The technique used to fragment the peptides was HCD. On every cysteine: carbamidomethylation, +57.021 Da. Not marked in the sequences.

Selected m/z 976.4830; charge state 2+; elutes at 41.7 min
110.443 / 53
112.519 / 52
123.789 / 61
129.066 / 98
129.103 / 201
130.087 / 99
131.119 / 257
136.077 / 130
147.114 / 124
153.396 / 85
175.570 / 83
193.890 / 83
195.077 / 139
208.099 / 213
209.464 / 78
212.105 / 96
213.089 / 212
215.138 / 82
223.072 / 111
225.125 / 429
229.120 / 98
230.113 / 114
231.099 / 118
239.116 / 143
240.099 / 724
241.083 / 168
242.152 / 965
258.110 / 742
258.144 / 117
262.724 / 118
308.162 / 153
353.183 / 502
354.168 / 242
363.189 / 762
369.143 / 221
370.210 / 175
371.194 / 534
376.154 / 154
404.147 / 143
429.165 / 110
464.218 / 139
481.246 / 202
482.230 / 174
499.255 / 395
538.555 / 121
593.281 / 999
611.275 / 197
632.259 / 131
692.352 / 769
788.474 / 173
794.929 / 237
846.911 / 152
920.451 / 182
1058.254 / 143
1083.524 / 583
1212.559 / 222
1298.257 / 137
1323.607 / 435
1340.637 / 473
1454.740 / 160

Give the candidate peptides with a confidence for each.
LQQELQEYEVVTESEK
Assignment confidence: firm, 99%

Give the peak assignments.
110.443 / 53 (?)
112.519 / 52 (?)
123.789 / 61 (?)
129.066 / 98 (?)
129.103 / 201 (y1-H2O)
130.087 / 99 (y1-NH3)
131.119 / 257 (?)
136.077 / 130 (Imm-Y)
147.114 / 124 (y1)
153.396 / 85 (?)
175.570 / 83 (?)
193.890 / 83 (?)
195.077 / 139 (?)
208.099 / 213 (?)
209.464 / 78 (?)
212.105 / 96 (?)
213.089 / 212 (internal-TE-H2O)
215.138 / 82 (?)
223.072 / 111 (?)
225.125 / 429 (b2-NH3)
229.120 / 98 (internal-EV)
230.113 / 114 (internal-QE-CO)
231.099 / 118 (internal-TE)
239.116 / 143 (?)
240.099 / 724 (internal-QE-H2O)
241.083 / 168 (?)
242.152 / 965 (b2)
258.110 / 742 (internal-QE)
258.144 / 117 (y2-H2O)
262.724 / 118 (?)
308.162 / 153 (?)
353.183 / 502 (b3-NH3)
354.168 / 242 (?)
363.189 / 762 (y3)
369.143 / 221 (?)
370.210 / 175 (b3)
371.194 / 534 (internal-QEL)
376.154 / 154 (?)
404.147 / 143 (?)
429.165 / 110 (?)
464.218 / 139 (?)
481.246 / 202 (b4-H2O)
482.230 / 174 (b4-NH3)
499.255 / 395 (b4)
538.555 / 121 (?)
593.281 / 999 (y5)
611.275 / 197 (?)
632.259 / 131 (?)
692.352 / 769 (y6)
788.474 / 173 (?)
794.929 / 237 (?)
846.911 / 152 (y14-H2O^2)
920.451 / 182 (y8)
1058.254 / 143 (?)
1083.524 / 583 (y9)
1212.559 / 222 (y10)
1298.257 / 137 (?)
1323.607 / 435 (y11-NH3)
1340.637 / 473 (y11)
1454.740 / 160 (?)

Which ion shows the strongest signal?
The signal at m/z 593.281 is annotated y5: the last 5 residues (TESEK), charge 1+.

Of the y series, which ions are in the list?
y1, y3, y5, y6, y8, y9, y10 and y11.

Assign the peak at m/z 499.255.
For m/z 499.255, the assignment is b4: the first 4 residues (LQQE), charge 1+.